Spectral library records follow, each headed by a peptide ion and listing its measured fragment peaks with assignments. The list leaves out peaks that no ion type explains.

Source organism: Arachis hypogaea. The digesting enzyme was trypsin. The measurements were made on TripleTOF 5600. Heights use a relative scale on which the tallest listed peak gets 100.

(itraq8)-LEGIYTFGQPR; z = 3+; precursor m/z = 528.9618
102.057	10	imm. E
136.076	100	imm. Y
175.121	14	y1
221.129	29	int TF-CO
249.125	9	int TF
255.145	44	y2-NH3
272.169	15	y2
305.211	42	intact tag
306.143	6	int TFG
333.155	5	int FGQ
390.299	10	a1
418.295	59	b1
457.254	50	y4
547.335	17	b2
576.369	7	a3
604.368	80	b3
689.446	18	a4
705.361	29	y6
717.454	25	b4
850.425	11	y7-H2O
868.431	9	y7
Confidence in the match: high, 99%

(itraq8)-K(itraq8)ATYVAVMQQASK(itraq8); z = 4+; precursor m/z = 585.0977
101.071	6	imm. Q
104.053	15	imm. M
136.076	22	imm. Y
260.105	9	int MQ
305.211	17	intact tag
446.299	24	b3-H2O^2
451.314	48	y1
538.352	44	y2
609.383	28	y3
671.433	24	b7^2
720.433	9	y4-NH3
737.433	8	y4
737.511	14	b1
808.546	18	b2
881.599	8	a3
909.596	30	b3
1044.660	25	a4
1054.657	13	b4-H2O
1072.663	72	b4
1171.728	74	b5
1242.765	100	b6
Confidence in the match: high, 99%

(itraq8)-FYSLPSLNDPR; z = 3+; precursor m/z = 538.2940
136.077	10	imm. Y
158.094	2	y1-NH3
175.121	17	y1
183.152	3	int LP-CO
185.094	5	y3-H2O^2
211.146	2	int LP
254.164	3	y2-H2O
255.149	8	y2-NH3
272.175	100	y2
305.213	6	intact tag
424.287	7	a1
430.195	1	int SLND
452.283	30	b1
527.250	9	int PSLND
587.351	7	a2
614.334	2	y5
615.349	13	b2
674.387	3	a3
683.360	2	y6-H2O
684.367	28	b3-H2O
701.368	6	y6
702.378	24	b3
780.408	2	y7-H2O
781.389	1	y7-NH3
797.439	2	b4-H2O
798.416	29	y7
815.462	4	b4
Confidence in the match: high, 99%

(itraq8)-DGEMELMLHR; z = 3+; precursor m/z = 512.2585
102.054	23	imm. E
104.053	26	imm. M
110.071	98	imm. H
158.093	18	y1-NH3
175.117	100	y1
295.148	43	y2-NH3
312.180	47	y2
374.173	16	int MEL
408.229	14	y3-NH3
420.236	61	b1
425.260	27	y3
477.268	31	b2
556.307	67	y4
578.313	48	a3
606.304	93	b3
669.388	39	y5
737.352	20	b4
780.427	15	y6-H2O
798.445	18	y6
866.386	34	b5
929.466	21	y7
Confidence in the match: high, 99%